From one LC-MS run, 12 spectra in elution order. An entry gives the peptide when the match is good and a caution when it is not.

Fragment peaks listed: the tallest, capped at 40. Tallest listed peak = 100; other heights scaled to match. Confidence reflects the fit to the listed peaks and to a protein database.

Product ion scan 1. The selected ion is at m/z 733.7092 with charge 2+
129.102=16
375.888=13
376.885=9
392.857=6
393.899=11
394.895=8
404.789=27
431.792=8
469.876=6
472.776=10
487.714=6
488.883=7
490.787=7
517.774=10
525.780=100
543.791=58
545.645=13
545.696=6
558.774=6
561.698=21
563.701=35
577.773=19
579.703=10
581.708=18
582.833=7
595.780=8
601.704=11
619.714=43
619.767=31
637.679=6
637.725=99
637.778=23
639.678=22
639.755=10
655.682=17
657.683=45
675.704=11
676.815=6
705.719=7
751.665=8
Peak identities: no ion series assigned
Possible identities: none found

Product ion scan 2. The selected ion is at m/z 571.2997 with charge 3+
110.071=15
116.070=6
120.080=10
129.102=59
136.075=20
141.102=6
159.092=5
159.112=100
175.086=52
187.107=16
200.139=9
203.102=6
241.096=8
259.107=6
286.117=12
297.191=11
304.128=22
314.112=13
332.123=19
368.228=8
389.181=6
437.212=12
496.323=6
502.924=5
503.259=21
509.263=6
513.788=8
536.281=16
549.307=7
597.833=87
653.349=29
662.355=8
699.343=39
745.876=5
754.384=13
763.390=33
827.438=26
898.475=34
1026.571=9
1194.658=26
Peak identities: 116.07 -> y1+, 187.11 -> y2+, 763.39 -> b18++, 754.38 -> b18-H2O++
Possible identities:
1) PPGARGPPGAVGSPGVNGAP, very low, 30%
2) anything else, moderate, 70%

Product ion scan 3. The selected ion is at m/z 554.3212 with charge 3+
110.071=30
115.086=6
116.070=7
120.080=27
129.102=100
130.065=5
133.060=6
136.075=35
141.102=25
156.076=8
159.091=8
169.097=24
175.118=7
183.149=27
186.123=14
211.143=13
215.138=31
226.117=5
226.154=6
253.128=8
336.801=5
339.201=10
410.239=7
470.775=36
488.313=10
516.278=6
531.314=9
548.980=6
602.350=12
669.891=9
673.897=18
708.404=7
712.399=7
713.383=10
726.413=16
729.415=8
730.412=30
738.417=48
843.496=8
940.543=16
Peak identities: 156.08 -> y1+, 253.13 -> y2+, 488.31 -> y8++, 673.90 -> y11++, 738.42 -> y12++, 186.12 -> b2+, 729.42 -> y12-H2O++, 169.10 -> b2-NH3+, 410.24 -> b4-H2O+, 110.07 -> imm H
Possible identities:
1) GKELEELRARLLPH, high, 90%
Source protein: Apolipoprotein A-IV (APOA4, P06727)

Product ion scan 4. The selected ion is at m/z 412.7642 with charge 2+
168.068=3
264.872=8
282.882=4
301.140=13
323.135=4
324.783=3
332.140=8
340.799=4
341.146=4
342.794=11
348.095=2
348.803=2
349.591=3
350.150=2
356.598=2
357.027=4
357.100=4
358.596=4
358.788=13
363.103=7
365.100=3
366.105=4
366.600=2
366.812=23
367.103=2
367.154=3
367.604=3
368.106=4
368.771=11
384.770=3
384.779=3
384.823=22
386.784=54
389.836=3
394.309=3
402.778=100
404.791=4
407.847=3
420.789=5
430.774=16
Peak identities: no ion series assigned
Possible identities: none found

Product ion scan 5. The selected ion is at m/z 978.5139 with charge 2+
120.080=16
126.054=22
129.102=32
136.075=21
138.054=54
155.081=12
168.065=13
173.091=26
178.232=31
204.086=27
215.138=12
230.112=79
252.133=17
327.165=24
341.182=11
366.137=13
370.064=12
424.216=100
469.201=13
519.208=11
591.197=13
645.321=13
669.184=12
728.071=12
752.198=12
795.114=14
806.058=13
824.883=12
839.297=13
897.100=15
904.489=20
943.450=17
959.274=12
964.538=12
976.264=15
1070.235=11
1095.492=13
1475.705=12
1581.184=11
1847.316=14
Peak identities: 173.09 -> y2+, 230.11 -> y3+, 327.17 -> y4+, 424.22 -> y5+, 904.49 -> y11+, 215.14 -> b2+, 155.08 -> y2-H2O+, 645.32 -> b6-NH3+, 252.13 -> int GPP, 136.08 -> imm Y
Possible identities:
1) ITGNIYIYNGPVLGGPPGPG, high, 90%
Source protein: Tumor necrosis factor receptor superfamily member 3 (LTBR, P36941)

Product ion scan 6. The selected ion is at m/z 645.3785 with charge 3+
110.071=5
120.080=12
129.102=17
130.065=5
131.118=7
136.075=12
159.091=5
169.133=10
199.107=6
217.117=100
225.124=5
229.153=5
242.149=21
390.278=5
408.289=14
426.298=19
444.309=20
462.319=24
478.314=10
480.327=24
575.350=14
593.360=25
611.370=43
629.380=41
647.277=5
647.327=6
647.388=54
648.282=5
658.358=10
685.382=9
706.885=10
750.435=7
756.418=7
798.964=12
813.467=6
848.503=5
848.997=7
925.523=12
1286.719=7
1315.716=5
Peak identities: 756.42 -> y13++, 611.37 -> b10++, 159.09 -> imm W
Possible identities:
1) VLPIIQRWSQTKTAVPP, very low, 35%
2) anything else, moderate, 65%

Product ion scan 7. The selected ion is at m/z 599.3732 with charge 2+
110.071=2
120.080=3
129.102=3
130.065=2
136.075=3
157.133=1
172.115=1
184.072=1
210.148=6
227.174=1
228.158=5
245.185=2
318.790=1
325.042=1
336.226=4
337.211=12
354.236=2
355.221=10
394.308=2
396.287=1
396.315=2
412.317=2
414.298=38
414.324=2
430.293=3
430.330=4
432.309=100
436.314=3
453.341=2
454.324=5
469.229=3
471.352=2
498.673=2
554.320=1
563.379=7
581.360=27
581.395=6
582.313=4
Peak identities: no ion series assigned
Possible identities: no peptide assigned

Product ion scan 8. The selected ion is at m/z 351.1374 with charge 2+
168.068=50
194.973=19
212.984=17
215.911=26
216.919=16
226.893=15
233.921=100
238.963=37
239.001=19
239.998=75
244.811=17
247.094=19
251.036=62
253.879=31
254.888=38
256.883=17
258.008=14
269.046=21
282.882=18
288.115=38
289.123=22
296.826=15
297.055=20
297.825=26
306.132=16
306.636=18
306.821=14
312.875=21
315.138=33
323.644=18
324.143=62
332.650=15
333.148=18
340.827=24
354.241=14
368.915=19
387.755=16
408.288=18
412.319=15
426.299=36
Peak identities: no ion series assigned
Possible identities: no confident match

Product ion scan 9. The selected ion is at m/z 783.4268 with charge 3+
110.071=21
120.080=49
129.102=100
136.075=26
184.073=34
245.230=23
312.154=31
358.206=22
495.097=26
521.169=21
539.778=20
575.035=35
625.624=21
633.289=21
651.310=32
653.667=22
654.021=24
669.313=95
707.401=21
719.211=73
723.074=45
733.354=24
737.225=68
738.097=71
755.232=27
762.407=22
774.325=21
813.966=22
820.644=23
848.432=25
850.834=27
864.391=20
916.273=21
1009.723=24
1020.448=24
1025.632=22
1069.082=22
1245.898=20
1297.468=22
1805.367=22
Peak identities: no ion series assigned
Possible identities: unassigned

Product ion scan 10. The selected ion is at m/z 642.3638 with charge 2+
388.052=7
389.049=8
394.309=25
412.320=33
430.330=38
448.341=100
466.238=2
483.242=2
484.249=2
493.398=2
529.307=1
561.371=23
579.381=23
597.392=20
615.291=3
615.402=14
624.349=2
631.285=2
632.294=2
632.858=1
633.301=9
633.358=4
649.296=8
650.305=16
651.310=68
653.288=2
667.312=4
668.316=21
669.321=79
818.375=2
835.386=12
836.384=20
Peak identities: no ion series assigned
Possible identities: not identified

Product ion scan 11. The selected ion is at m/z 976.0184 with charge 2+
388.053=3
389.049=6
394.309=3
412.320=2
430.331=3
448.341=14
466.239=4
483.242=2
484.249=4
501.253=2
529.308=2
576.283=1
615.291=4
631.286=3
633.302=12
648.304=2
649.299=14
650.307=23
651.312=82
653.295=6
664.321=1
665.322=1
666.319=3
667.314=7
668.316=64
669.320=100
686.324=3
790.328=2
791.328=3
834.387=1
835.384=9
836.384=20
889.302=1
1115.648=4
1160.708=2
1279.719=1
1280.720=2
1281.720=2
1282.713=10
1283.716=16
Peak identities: no ion series assigned
Possible identities: no peptide assigned

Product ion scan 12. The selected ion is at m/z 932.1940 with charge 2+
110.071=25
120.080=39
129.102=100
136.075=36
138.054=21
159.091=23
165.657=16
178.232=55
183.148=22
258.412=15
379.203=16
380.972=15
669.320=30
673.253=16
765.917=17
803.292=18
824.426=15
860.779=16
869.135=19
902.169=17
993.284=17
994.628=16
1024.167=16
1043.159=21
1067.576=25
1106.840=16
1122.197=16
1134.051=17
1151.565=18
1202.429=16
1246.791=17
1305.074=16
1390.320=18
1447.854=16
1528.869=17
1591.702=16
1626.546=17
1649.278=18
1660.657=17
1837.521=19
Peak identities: no ion series assigned
Possible identities: unassigned

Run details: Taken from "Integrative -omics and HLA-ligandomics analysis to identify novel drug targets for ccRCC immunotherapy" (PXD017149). The material is from Homo sapiens. Conditions of this sample: material: tumor tissue; clinical group: clear cell renal cell carcinoma; extract: HLA class II peptides (Tü39 and L243 immunoprecipitation). Was there a digestion step? No, the peptides were measured without protease treatment. Run on LTQ Orbitrap, fragmented with HCD.